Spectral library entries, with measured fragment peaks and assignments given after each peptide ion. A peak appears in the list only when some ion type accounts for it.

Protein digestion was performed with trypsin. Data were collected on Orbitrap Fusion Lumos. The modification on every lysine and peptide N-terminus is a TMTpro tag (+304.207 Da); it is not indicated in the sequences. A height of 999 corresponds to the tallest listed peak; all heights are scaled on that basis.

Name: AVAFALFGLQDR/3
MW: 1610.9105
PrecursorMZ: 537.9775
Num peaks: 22
120.080 580 Imm-F
175.118 158 y1
273.119 30 y2-NH3
290.145 60 y2
305.215 39 intact tag
318.181 29 VAF internal
376.251 185 b1
401.177 62 y3-NH3
418.203 123 y3
475.319 287 b2
531.286 133 y4
546.357 999 b3
588.308 817 y5
665.430 77 a4
693.425 739 b4
718.350 48 y6-NH3
735.376 729 y6
736.466 58 a5
764.461 697 b5
848.459 218 y7
877.549 143 b6
919.498 94 y8
P(correct): 99%